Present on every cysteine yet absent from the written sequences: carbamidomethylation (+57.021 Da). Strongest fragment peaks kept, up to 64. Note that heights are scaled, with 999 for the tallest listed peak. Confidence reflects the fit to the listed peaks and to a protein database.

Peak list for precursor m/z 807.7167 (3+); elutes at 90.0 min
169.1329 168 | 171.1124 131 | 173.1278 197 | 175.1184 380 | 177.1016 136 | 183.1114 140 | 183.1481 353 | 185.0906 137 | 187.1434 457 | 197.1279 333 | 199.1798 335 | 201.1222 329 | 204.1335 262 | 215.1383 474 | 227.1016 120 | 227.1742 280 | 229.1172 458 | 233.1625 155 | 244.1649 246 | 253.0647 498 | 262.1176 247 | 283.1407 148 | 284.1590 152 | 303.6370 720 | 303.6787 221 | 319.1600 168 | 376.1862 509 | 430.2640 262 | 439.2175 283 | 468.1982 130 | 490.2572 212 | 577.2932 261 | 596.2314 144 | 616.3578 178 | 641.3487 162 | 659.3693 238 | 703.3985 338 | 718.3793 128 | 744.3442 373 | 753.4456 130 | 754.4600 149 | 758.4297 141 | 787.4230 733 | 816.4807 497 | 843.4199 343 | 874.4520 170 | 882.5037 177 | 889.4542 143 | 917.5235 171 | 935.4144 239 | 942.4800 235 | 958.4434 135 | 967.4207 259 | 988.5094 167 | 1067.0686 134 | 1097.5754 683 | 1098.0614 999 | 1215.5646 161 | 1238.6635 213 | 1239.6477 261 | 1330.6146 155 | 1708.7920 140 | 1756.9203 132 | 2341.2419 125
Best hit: LHGCLYVVGGFDDNSPLSSVER, probability 0.90
PTMs: only the fixed ones | Chemical formula: C105H161N29O35S | Share of listed intensity explained: 18% | Bond coverage: 10 of 21 | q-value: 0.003 | From protein: Kelch-like protein 8 (KLHL8, Q9P2G9) | Position in protein: 505-526 | Order taken from the database: L1-C4, L5-Y6, G9-D13, P16-L17, S19-E21
Peak identities: y1 = 175.1184, b4 = 468.1982, y4 = 490.2572, y5 = 577.2932, b6 = 744.3442, y7 = 787.4230, b7 = 843.4199, y8 = 874.4520, b8 = 942.4800, y9 = 988.5094

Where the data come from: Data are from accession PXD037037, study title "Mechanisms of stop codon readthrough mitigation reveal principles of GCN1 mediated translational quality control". The study's record names Caenorhabditis elegans and Homo sapiens. Protease used: trypsin. Tandem mass spectra were obtained on Q Exactive HF by means of HCD fragmentation.